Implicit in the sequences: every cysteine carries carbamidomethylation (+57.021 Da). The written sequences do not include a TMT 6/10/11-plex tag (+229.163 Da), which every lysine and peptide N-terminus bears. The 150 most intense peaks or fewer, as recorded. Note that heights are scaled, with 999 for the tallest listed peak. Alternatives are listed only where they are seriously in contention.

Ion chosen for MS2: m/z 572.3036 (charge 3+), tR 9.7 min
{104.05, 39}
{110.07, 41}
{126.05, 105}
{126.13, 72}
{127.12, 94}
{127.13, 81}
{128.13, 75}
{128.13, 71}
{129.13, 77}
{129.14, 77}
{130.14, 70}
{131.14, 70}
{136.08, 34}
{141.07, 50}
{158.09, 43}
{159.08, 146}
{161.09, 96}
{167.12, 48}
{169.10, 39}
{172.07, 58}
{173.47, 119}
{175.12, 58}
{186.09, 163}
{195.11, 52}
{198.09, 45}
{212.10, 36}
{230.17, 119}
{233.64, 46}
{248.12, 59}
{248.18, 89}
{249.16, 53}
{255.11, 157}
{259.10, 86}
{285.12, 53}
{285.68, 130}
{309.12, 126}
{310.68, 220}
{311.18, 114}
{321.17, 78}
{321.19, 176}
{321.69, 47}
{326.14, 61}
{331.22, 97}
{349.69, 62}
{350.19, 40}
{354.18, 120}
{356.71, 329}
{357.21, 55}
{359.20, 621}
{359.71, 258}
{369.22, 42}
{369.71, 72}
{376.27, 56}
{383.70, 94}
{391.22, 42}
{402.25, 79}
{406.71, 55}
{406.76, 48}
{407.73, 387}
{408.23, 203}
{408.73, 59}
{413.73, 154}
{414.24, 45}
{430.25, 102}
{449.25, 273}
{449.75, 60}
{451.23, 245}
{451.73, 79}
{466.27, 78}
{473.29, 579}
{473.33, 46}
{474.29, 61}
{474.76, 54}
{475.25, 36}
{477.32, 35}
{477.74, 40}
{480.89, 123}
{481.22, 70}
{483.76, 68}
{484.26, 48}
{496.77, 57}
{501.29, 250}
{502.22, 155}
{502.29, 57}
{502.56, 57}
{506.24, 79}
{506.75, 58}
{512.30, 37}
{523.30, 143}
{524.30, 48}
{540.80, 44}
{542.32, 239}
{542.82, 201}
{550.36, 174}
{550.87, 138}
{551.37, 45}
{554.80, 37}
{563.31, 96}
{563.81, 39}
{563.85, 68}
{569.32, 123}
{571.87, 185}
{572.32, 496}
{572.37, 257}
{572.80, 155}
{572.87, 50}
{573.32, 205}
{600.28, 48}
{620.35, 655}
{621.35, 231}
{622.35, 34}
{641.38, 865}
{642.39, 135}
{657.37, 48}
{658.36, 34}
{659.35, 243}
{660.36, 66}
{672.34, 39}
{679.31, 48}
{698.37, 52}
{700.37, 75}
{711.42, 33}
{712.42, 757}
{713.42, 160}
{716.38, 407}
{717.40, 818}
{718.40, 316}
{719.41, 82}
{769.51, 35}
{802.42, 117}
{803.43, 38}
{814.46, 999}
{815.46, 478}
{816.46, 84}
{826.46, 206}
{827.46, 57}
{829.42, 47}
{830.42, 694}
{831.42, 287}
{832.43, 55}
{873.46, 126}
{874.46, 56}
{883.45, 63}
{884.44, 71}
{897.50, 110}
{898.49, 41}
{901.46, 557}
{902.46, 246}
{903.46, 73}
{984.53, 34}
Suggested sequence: EAAASGNAPPPGPPPR
Posterior probability: 99%
Alternatives: n/a
Modifications: only the fixed ones
Intensity explained: 57%
Marked peaks: 126.13 reporter, 127.12 reporter, 127.13 reporter, 128.13 reporter, 128.13 reporter, 129.13 reporter, 129.14 reporter, 130.14 reporter, 131.14 reporter, 141.07 internal-AS-H2O, 158.09 y1-NH3, 159.08 internal-AS, 167.12 internal-PP-CO, 169.10 internal-AP, 172.07 internal-GN, 175.12 y1, 186.09 internal-NA, 195.11 internal-PP, 230.17 cleaved tag, 233.64 y4(2+), 259.10 internal-SGN, 310.68 y6(2+), 311.18 y6(2+) isotope, 331.22 a1, 359.20 y7(2+), 359.71 y7(2+) isotope, 369.22 y3, 402.25 a2, 407.73 y8(2+), 408.23 y8(2+) isotope, 408.73 y8(2+) 2nd isotope, 430.25 b2, 449.25 y4-NH3, 466.27 y4, 473.29 a3, 474.29 a3 isotope, 501.29 b3, 502.29 b3 isotope, 523.30 y5, 524.30 y5 isotope, 620.35 y6, 621.35 y6 isotope, 622.35 y6 2nd isotope, 659.35 b5, 660.36 b5 isotope, 698.37 b6-H2O, 700.37 y7-NH3, 716.38 b6, 717.40 y7, 718.40 y7 isotope, 719.41 y7 2nd isotope, 802.42 a7, 803.43 a7 isotope, 814.46 y8, 815.46 y8 isotope, 816.46 y8 2nd isotope, 830.42 b7, 831.42 b7 isotope, 832.43 b7 2nd isotope, 873.46 a8, 874.46 a8 isotope, 883.45 b8-H2O, 884.44 b8-NH3, 901.46 b8, 902.46 b8 isotope, 903.46 b8 2nd isotope

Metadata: Source organism: Thermochaetoides thermophila. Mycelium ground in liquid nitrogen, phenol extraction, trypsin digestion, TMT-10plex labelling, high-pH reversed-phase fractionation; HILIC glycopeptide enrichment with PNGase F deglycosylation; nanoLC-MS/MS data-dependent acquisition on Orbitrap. Sample conditions: strain: CGMCC 3.17990; material: mycelium; medium: CCM medium; time: 3 days growth; temperature: 30, 50 and 55 °C mixed in one TMT set; fraction: 11. Enzyme: trypsin. Measured on Q Exactive Plus (HCD).